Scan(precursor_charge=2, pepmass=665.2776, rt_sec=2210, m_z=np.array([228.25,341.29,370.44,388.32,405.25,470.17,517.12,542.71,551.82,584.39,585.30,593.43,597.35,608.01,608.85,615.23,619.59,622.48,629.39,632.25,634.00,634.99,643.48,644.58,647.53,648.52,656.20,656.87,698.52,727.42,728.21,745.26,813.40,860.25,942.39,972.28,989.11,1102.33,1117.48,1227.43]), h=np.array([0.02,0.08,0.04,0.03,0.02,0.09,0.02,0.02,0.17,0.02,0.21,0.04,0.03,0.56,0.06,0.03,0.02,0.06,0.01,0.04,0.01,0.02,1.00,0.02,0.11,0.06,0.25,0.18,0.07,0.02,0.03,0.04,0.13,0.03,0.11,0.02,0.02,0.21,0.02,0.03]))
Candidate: LNC[+57.0215]EDIDEC[+57.0215]R[+6.0201] - almost certain
Modifications: carbamidomethylation on C3, carbamidomethylation on C9 and a heavy SILAC label on R10 | Chemical formula: C44[13C]6H82N16O22S2 | Calculated monoisotopic mass: 1328.5432 Da | Precursor mass error: -1.9 ppm | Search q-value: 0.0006 | From protein: EGF-containing fibulin-like extracellular matrix protein 1 (Efemp1, Q8BPB5) | Protein positions: 290-299 | Species: Mus musculus | Neutral mass: 1328.541 Da
Fragment ions: 228.25 [b2], 341.29 [y2], 388.32 [b3], 470.17 [y3], 517.12 [b4], 551.82 [y8(2+)], 585.30 [y4], 615.23 [b5-NH3], 632.25 [b5], 656.20 [p-H2O(2+)], 698.52 [y5], 727.42 [b6-H2O], 728.21 [b6-NH3], 745.26 [b6], 813.40 [y6], 860.25 [b7], 942.39 [y7], 972.28 [b8-NH3], 1102.33 [y8]

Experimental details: The sample was sourced from Mus musculus. Proteolytic enzyme: trypsin. Note that the instrument was LTQ Orbitrap. Fragment masses are of low resolution, good to about 0.5 m/z.